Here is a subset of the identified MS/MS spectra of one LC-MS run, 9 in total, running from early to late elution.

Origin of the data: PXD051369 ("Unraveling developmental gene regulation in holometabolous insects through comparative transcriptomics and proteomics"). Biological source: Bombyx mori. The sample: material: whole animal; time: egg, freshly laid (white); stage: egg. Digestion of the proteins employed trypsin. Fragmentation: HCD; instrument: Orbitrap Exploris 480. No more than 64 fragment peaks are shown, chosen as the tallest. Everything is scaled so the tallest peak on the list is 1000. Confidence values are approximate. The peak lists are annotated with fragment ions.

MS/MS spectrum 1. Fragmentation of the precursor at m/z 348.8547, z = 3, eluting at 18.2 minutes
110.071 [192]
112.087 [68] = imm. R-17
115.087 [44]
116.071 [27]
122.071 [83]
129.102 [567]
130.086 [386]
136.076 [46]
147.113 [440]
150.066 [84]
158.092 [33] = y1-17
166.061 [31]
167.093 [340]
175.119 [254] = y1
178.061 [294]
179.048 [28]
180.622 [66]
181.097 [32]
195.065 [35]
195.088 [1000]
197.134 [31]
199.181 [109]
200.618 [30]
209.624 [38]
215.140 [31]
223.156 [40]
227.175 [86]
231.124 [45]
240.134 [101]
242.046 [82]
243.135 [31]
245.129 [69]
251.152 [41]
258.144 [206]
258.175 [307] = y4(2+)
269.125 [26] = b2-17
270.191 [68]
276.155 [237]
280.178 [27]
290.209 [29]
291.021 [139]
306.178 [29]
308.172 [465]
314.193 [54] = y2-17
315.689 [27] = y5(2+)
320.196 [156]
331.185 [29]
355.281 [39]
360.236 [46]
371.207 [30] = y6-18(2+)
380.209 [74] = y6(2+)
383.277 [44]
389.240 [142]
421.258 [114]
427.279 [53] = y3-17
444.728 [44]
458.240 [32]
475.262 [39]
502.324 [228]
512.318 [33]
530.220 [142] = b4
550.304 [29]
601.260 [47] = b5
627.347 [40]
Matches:
1) EREDALRR, probable, 90%
Theoretical neutral mass: 1043.5472 Da; Share of listed intensity explained: 14%; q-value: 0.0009; Observed mass: 1043.542 Da

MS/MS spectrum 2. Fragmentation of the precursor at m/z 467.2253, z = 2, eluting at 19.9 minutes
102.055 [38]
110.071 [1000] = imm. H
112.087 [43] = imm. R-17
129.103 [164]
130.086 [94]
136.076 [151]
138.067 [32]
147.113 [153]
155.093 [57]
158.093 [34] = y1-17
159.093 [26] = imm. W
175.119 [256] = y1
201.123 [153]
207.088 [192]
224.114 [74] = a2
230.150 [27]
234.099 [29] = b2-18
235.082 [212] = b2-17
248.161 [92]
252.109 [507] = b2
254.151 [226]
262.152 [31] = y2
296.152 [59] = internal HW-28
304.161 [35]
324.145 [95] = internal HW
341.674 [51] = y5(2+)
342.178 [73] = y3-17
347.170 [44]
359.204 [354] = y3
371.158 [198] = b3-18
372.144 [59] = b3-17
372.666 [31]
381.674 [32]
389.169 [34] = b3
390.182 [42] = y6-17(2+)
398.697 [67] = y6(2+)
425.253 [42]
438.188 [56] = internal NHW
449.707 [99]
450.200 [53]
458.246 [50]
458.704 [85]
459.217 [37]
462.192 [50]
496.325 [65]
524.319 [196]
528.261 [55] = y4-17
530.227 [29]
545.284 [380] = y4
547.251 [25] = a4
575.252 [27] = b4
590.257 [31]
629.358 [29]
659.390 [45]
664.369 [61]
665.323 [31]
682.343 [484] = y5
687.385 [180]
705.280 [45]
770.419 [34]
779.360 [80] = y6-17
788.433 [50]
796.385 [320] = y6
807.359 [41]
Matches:
1) HNHWPSR, secure, 99%
Theoretical neutral mass: 932.4365 Da; Share of listed intensity explained: 63%; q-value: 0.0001; Protein's organism: Bombyx mori; Observed mass: 932.436 Da

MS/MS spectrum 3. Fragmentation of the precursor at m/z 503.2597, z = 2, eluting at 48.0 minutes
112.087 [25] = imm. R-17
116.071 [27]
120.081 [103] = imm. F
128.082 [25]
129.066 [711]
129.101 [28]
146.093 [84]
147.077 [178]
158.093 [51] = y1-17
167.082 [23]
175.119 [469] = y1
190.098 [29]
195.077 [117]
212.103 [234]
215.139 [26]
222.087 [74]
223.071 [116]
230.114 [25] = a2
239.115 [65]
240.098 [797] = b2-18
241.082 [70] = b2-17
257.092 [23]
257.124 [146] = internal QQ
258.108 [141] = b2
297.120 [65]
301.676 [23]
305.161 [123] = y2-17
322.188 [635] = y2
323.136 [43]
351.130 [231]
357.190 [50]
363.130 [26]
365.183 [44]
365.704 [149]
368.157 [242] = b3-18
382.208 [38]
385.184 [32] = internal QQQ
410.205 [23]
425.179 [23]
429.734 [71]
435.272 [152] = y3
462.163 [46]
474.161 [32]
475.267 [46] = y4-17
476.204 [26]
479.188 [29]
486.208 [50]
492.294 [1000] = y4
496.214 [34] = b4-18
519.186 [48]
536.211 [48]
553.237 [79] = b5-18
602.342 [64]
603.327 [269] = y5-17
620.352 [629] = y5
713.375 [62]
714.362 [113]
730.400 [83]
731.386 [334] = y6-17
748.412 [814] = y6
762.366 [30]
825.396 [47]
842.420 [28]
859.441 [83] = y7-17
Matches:
1) EQQQGLFR, secure, 99%
Theoretical neutral mass: 1004.5039 Da; Share of listed intensity explained: 66%; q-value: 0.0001; Observed mass: 1004.505 Da

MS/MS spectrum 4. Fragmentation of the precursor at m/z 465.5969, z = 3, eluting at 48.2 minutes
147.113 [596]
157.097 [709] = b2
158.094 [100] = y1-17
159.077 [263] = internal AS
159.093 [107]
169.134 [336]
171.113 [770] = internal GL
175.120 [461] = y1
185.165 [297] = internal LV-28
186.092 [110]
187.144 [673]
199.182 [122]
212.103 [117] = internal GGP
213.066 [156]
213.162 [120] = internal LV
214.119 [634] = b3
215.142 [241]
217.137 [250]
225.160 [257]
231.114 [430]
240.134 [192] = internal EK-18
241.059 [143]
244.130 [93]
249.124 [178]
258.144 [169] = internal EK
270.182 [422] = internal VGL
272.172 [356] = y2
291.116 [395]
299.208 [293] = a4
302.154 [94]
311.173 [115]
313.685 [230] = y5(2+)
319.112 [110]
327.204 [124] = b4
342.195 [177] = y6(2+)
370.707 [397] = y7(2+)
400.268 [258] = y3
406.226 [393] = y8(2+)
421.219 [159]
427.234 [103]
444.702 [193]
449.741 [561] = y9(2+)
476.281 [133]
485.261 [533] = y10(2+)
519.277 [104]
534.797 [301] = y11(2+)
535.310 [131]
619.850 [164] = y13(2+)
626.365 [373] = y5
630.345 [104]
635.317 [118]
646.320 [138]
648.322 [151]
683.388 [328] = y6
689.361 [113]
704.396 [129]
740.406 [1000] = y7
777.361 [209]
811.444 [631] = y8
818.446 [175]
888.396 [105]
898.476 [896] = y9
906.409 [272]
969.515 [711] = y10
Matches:
1) GVGLVASAGGPEKPR, secure, 99%
Theoretical neutral mass: 1393.7678 Da; Share of listed intensity explained: 64%; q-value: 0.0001; Observed mass: 1393.769 Da

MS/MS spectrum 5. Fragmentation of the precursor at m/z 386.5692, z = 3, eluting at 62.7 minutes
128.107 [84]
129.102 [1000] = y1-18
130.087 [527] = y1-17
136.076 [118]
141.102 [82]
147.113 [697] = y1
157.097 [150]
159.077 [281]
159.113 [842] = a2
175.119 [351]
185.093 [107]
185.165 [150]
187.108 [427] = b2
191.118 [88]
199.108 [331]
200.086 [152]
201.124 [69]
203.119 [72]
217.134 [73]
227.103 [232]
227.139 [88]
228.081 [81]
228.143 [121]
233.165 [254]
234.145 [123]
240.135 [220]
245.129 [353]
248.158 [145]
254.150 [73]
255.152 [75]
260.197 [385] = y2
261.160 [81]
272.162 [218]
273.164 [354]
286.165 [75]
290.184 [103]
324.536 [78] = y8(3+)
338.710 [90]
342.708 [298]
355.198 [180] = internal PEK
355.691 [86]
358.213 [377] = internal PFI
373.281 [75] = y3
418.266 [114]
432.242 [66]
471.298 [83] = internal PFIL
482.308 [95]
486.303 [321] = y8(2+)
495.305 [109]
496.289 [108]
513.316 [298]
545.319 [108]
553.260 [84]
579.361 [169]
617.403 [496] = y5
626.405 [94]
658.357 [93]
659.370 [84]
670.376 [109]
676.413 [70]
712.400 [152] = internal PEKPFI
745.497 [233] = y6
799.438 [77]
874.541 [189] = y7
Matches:
1) VSPEKPFILK, secure, 99%
Theoretical neutral mass: 1156.6856 Da; Share of listed intensity explained: 47%; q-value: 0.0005; Observed mass: 1156.686 Da

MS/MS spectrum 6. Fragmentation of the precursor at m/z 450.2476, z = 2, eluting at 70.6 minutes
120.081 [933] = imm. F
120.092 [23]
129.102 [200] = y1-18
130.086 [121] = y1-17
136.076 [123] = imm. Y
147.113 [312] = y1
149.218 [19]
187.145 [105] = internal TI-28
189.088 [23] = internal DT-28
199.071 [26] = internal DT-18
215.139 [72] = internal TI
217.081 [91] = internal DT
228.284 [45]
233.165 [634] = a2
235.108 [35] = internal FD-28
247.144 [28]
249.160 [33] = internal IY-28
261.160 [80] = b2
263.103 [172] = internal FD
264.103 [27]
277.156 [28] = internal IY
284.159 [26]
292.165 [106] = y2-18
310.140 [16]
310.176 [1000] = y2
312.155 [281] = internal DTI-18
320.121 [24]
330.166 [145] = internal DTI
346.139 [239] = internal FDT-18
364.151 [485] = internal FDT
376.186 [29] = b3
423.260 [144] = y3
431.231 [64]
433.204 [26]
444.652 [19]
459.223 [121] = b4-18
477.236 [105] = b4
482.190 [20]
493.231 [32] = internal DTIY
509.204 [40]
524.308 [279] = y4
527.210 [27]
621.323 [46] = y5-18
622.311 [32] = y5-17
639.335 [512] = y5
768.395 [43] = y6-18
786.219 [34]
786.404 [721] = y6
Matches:
1) IFDTIYK, secure, 99%
Theoretical neutral mass: 898.4800 Da; Share of listed intensity explained: 94%; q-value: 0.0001; Observed mass: 898.481 Da

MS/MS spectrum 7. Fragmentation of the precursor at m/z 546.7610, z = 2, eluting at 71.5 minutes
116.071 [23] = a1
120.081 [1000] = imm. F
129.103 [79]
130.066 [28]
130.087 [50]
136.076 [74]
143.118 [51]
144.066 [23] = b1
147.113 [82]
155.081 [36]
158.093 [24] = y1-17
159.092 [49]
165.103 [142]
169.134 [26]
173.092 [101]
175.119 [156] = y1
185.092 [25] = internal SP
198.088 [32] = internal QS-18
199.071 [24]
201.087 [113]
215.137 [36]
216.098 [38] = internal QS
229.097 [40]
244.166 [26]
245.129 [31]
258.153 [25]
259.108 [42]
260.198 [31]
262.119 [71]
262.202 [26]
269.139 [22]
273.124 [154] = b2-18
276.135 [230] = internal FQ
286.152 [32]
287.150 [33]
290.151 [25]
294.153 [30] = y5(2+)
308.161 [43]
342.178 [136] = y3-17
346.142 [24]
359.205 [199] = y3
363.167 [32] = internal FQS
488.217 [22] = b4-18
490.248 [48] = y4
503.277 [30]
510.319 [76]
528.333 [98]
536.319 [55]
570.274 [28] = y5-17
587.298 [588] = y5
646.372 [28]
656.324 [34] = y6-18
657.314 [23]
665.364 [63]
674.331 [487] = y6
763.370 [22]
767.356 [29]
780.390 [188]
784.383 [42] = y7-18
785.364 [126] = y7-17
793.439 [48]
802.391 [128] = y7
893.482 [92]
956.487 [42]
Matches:
1) [Acetyl]-TFQSPMPSR, secure, 99%
Theoretical neutral mass: 1091.5070 Da; Share of listed intensity explained: 63%; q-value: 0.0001; Observed mass: 1091.507 Da

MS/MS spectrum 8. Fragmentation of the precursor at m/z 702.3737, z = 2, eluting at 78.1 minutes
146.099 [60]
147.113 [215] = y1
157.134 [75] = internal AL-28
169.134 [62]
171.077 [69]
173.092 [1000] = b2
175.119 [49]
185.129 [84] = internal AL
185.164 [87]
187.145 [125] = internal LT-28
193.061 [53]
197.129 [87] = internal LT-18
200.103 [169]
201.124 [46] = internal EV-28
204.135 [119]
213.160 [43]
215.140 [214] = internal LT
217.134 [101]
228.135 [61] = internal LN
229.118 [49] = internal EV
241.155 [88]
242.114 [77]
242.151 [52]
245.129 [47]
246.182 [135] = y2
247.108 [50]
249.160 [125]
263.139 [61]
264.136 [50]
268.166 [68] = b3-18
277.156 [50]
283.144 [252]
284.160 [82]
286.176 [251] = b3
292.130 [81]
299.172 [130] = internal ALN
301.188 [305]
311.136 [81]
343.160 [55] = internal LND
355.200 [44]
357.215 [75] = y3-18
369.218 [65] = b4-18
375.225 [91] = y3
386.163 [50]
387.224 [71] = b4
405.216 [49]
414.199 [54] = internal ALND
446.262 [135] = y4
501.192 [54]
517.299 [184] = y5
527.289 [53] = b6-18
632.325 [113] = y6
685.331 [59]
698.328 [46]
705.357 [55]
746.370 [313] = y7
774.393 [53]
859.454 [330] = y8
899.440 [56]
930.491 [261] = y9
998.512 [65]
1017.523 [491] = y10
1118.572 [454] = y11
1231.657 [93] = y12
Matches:
1) TALTSALNDAAEVK, secure, 99%
Theoretical neutral mass: 1402.7304 Da; Share of listed intensity explained: 66%; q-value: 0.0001; Protein's organism: Bombyx mori; Observed mass: 1402.733 Da

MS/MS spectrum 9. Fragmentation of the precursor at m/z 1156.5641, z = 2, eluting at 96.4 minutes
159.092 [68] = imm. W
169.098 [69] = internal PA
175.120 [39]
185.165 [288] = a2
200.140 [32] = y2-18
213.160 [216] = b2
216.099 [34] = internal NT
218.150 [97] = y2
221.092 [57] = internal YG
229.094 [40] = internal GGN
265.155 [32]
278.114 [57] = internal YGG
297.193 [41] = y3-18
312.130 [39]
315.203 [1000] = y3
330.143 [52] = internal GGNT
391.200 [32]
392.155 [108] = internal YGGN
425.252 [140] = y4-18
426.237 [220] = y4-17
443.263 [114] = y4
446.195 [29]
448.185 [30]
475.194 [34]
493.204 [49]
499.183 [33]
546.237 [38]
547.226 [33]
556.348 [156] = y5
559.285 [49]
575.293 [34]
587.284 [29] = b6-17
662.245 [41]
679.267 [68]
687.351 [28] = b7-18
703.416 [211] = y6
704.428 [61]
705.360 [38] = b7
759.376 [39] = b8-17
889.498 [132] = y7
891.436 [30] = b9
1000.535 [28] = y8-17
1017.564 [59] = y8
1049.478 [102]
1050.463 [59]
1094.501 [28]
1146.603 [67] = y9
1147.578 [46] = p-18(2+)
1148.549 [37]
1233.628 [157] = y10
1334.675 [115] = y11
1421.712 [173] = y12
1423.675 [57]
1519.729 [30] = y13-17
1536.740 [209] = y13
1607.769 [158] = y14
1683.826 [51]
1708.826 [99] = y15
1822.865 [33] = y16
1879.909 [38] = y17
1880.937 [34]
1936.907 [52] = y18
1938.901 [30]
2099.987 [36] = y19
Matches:
1) LVYGGNTADSTSEQWFLQPAK, secure, 99%
Theoretical neutral mass: 2311.1121 Da; Share of listed intensity explained: 82%; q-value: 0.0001; Protein's organism: Bombyx mori; Observed mass: 2311.114 Da